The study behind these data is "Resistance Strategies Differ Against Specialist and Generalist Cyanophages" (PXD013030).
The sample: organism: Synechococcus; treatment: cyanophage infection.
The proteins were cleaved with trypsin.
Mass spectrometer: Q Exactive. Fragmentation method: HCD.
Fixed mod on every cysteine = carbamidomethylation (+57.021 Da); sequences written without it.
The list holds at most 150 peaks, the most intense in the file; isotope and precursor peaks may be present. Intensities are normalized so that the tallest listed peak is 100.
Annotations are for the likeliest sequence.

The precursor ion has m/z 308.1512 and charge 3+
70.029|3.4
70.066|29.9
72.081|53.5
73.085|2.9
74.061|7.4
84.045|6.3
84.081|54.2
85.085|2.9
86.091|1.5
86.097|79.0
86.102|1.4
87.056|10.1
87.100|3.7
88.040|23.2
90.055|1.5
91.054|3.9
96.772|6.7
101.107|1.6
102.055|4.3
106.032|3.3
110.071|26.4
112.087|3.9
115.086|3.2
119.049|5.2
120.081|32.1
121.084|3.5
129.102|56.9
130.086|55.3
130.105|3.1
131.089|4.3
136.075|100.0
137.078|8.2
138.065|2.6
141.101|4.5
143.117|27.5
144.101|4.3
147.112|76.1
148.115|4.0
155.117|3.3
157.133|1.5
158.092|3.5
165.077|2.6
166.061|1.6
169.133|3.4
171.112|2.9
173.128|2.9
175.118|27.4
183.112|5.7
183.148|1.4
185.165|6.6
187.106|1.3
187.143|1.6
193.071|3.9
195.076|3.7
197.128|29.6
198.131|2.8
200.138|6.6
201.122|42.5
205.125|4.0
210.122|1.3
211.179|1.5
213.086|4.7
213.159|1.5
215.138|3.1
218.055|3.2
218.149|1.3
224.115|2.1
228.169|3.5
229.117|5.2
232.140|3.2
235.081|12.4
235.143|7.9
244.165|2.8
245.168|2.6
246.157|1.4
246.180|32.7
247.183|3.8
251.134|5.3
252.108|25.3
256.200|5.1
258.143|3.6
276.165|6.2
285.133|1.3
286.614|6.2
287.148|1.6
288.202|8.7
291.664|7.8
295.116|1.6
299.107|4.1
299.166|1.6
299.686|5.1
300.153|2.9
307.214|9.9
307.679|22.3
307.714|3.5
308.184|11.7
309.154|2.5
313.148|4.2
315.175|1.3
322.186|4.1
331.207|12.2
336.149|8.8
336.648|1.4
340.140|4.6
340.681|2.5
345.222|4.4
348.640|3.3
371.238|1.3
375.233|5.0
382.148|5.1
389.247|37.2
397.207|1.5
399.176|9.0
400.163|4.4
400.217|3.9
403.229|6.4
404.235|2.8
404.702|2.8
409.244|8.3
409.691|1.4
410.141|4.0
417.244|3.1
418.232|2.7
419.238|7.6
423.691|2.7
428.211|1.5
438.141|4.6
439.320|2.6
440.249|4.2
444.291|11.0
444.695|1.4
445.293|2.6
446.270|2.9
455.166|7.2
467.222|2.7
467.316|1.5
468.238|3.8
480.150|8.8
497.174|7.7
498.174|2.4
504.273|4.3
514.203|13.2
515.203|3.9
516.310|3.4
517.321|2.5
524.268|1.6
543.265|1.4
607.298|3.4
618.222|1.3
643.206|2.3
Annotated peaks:
136.075,Y immonium
147.112,y1
129.102,y1-H2O
130.086,y1-NH3
84.081,K-NH3 immonium
72.081,V immonium
246.180,y2
120.081,F immonium
110.071,H immonium
252.108,b2
88.040,D immonium
514.203,b4
235.081,b2-NH3
87.056,a1
399.176,b3
409.244,y3
137.078,Y immonium iso1
497.174,b4-NH3
74.061,y1²⁺
382.148,b3-NH3
400.163,int(HFD)
131.089,y1-NH3 iso1
148.115,y1 iso1
205.125,y3²⁺
515.203,b4 iso1
247.183,y2 iso1
228.169,y2-H2O
121.084,F immonium iso1
130.105,y1-H2O iso1
73.085,V immonium iso1
85.085,K-NH3 immonium iso1
404.702,y6²⁺
498.174,b4-NH3 iso1
224.115,a2
524.268,y4
101.107,K immonium
Candidate sequences:
1. NHFDYVK	near certain
Molecular formula: C43H59N11O12
Theoretical neutral mass: 921.4345 Da
Error: -2.9 ppm
Explained intensity: 49%
Observed mass: 921.432 Da
Cleavage: one end was not made by the enzyme
Order not fixed by the main ion series: none